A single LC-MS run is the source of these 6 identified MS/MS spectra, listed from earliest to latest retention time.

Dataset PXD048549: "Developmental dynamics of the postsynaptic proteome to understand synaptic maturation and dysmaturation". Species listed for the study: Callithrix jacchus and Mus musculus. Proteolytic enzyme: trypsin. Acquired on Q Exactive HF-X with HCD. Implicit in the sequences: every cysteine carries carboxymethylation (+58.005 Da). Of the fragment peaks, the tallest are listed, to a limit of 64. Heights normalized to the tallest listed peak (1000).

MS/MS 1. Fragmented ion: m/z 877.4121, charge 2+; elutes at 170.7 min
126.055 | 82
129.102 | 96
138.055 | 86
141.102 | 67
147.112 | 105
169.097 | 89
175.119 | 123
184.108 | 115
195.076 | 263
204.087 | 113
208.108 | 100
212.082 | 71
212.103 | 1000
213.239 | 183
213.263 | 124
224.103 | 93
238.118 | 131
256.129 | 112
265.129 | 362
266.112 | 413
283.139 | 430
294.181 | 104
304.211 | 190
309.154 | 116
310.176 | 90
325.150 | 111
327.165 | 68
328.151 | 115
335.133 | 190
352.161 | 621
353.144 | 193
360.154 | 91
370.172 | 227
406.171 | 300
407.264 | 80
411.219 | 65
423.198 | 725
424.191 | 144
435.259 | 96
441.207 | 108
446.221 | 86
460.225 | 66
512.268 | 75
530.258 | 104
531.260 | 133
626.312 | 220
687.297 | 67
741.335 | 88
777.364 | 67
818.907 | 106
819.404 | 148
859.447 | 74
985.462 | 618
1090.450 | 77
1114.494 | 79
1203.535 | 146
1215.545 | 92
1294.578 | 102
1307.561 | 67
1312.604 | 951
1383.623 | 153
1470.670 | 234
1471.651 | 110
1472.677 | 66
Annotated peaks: 147.112 [y_1] | 310.176 [y_2] | 411.219 [y_3] | 512.268 [y_4] | 626.312 [y_5] | 741.335 [y_6] | 985.462 [y_8] | 1114.494 [y_9] | 1215.545 [y_10] | 1312.604 [y_11] | 1383.623 [y_12] | 1470.670 [y_13] | 212.103 [b_2] | 283.139 [b_3] | 370.172 [b_4] | 441.207 [b_5] | 129.102 [y_1-H2O] | 1294.578 [y_11-H2O] | 195.076 [b_2-NH3] | 265.129 [b_3-H2O] | 266.112 [b_3-NH3] | 352.161 [b_4-H2O] | 353.144 [b_4-NH3] | 423.198 [b_5-H2O] | 184.108 [a_2] | 141.102 [int(PA-CO)] | 169.097 [int(PA)] | 238.118 [int(PAS-H2O)] | 256.129 [int(PAS)] | 327.165 [int(PASA)] | 328.151 [int(PTE)] | 360.154 [int(PFD)] | 687.297 [int(PTEPFD)]
Peptide: NPASAPTEPFDNTTYK selected as M+1 (secure, 99%)
Molecular formula: C77H113N19O28
Monoisotopic mass: 1751.8002 Da
Backbone bonds with an ion: 13 of 15
From protein: NADH dehydrogenase [ubiquinone] flavoprotein 3, mitochondrial (NDUFV3, F7IRU9)
Residues: 57-72
Species: Callithrix jacchus

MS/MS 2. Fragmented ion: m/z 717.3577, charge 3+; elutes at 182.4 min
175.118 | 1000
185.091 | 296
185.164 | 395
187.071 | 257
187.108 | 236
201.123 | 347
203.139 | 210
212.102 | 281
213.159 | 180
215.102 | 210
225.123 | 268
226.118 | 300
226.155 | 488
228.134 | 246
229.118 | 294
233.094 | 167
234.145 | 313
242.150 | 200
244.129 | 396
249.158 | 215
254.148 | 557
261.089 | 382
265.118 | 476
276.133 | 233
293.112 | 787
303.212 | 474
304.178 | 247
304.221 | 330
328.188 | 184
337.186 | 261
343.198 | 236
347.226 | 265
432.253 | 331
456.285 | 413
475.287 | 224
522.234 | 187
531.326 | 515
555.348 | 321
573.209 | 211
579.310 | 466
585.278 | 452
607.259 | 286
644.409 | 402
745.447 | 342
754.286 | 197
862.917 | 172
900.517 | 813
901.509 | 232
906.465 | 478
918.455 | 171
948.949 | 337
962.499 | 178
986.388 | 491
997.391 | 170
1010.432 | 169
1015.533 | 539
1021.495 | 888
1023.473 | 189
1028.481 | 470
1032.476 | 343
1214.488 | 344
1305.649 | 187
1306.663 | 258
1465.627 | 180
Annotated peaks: 175.118 [y_1] | 303.212 [y_2] | 432.253 [y_3] | 531.326 [y_4] | 644.409 [y_5] | 745.447 [y_6] | 906.465 [y_7] | 1021.495 [y_8] | 1465.627 [y_12] | 244.129 [b_2] | 343.198 [b_3] | 456.285 [b_4] | 555.348 [b_5] | 1028.481 [b_9] | 226.118 [b_2-H2O] | 328.188 [int(DVI)]
Peptide: KDVIVQDDDVDCTLVEKR selected as M+2 (secure, 99%)
Molecular formula: C89H150N24O35S
Monoisotopic mass: 2147.0416 Da
Backbone bonds with an ion: 14 of 17

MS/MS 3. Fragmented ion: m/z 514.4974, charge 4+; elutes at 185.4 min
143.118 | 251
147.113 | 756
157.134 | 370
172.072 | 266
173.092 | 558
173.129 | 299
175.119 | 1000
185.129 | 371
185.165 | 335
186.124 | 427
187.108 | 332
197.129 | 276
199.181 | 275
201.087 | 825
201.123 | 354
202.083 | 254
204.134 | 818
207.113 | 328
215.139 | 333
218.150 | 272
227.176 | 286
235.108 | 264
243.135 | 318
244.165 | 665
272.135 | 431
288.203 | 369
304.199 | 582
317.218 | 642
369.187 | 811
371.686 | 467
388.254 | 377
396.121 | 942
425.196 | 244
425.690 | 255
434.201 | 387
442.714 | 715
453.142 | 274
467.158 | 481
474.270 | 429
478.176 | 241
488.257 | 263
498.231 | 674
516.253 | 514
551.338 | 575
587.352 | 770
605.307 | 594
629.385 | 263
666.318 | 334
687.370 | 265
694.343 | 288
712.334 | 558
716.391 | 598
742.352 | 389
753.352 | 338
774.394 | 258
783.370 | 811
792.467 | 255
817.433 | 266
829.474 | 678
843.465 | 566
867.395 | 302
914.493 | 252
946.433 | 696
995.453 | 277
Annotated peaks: 147.113 [y_1] | 204.134 [y_2] | 317.218 [y_3] | 388.254 [y_4] | 712.334 [y_6] | 783.370 [y_7] | 946.433 [y_8] | 666.318 [b_6] | 753.352 [b_7] | 867.395 [b_8] | 434.201 [b_8^2] | 995.453 [b_9] | 498.231 [b_9^2] | 186.124 [y_2-H2O] | 187.108 [y_2-NH3] | 425.196 [b_8-H2O^2] | 425.690 [b_8-NH3^2] | 396.121 [int(YAC)] | 467.158 [int(ACYA)]
Peptide: KDHADVSNQLYACYAIGK selected as M+1 (secure, 99%)
Molecular formula: C89H136N24O30S
Monoisotopic mass: 2052.9575 Da
Backbone bonds with an ion: 11 of 17

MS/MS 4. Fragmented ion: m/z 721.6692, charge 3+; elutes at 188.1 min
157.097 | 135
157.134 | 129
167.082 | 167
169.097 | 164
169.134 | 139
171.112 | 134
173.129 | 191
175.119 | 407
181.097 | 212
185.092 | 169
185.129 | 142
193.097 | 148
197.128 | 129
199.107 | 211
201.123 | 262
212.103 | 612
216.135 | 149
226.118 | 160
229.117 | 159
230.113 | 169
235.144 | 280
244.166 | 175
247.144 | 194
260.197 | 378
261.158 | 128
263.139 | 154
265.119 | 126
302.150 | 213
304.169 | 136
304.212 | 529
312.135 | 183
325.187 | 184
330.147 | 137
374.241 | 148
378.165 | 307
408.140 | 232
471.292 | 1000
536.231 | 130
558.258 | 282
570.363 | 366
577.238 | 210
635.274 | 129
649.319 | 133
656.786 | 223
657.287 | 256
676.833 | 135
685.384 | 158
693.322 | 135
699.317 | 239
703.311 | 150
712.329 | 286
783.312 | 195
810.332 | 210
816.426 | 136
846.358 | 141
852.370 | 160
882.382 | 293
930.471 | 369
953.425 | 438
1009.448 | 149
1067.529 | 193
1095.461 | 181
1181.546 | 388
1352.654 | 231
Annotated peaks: 260.197 [y_2] | 374.241 [y_3] | 471.292 [y_4] | 570.363 [y_5] | 685.384 [y_6] | 816.426 [y_7] | 930.471 [y_8] | 1067.529 [y_9] | 1352.654 [y_12] | 676.833 [y_12^2] | 536.231 [b_4] | 649.319 [b_5] | 810.332 [b_6] | 1095.461 [b_9] | 846.358 [b_14^2] | 325.187 [int(PNI)] | 408.140 [int(YED)]
Peptide: KYEDICPSTHNMDVPNIK selected as M+1 (secure, 99%)
Molecular formula: C92H144N24O32S2
Monoisotopic mass: 2160.9820 Da
Backbone bonds with an ion: 11 of 17

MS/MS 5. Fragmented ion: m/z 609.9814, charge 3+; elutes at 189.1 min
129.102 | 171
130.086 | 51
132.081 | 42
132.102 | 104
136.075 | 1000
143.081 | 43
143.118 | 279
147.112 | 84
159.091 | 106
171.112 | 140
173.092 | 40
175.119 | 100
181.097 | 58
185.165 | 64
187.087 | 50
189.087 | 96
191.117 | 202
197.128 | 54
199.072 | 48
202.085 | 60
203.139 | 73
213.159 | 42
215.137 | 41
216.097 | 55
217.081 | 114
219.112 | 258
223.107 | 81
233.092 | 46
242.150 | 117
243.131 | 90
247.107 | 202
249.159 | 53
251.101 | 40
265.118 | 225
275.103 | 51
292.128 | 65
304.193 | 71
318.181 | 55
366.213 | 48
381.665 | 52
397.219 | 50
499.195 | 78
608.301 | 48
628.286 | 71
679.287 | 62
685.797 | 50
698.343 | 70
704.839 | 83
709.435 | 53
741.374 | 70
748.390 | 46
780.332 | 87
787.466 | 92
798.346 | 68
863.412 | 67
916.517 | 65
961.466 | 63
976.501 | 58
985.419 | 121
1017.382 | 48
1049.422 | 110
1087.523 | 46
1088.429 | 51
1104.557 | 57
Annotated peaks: 147.112 [y_1] | 748.390 [y_6] | 863.412 [y_7] | 976.501 [y_8] | 1104.557 [y_9] | 698.343 [y_11^2] | 219.112 [b_2] | 318.181 [b_3] | 129.102 [y_1-H2O] | 130.086 [y_1-NH3] | 1087.523 [y_9-NH3] | 608.301 [y_10-NH3^2] | 191.117 [a_2] | 136.075 [imm(Y)]
Peptide: FAVLYQQLDEKDQTK selected as M+2 (secure, 98%)
Molecular formula: C82H128N20O27
Monoisotopic mass: 1824.9258 Da
Backbone bonds with an ion: 8 of 14
From protein: Receptor-type tyrosine-protein phosphatase zeta (PTPRZ1, A0A8I4A2K4)
Residues: 346-360
Species: Callithrix jacchus

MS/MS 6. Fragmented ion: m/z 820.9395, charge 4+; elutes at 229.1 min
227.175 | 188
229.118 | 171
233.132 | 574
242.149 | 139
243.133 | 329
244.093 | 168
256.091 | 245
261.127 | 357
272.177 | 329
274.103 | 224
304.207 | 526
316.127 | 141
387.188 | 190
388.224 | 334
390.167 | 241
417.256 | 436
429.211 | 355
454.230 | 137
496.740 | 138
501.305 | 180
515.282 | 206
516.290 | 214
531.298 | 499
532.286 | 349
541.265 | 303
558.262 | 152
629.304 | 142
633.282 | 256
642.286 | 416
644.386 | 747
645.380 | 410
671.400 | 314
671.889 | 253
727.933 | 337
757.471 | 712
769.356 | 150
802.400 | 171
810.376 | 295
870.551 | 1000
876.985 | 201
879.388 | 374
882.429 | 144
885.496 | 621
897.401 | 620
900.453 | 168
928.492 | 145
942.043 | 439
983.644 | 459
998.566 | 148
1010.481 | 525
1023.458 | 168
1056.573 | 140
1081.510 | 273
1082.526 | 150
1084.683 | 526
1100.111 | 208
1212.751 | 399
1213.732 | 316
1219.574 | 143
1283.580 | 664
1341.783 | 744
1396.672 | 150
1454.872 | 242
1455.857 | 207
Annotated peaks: 417.256 [y_3] | 531.298 [y_4] | 644.386 [y_5] | 757.471 [y_6] | 870.551 [y_7] | 983.644 [y_8] | 1084.683 [y_9] | 1212.751 [y_10] | 1341.783 [y_11] | 671.400 [y_11^2] | 1454.872 [y_12] | 727.933 [y_12^2] | 885.496 [y_14^2] | 942.043 [y_15^2] | 998.566 [y_16^2] | 261.127 [b_2] | 390.167 [b_3] | 810.376 [b_6] | 897.401 [b_7] | 1010.481 [b_8] | 1081.510 [b_9] | 541.265 [b_9^2] | 1283.580 [b_11] | 642.286 [b_11^2] | 1396.672 [b_12] | 876.985 [y_14-NH3^2] | 879.388 [b_7-H2O] | 496.740 [b_8-H2O^2] | 633.282 [b_11-H2O^2] | 233.132 [a_2] | 227.175 [int(LL)] | 229.118 [int(DL)] | 243.133 [int(IE)] | 256.091 [int(ASD-H2O)] | 274.103 [int(ASD)] | 316.127 [int(EW)] | 387.188 [int(LASD)] | 429.211 [int(LEW)]
Peptide: M[+15.9949]IEKYESLASDLLEWIEQTIIILNNRK selected as M+2 (secure, 99%)
Molecular formula: C147H240N36O46S
Monoisotopic mass: 3277.7268 Da
Backbone bonds with an ion: 19 of 26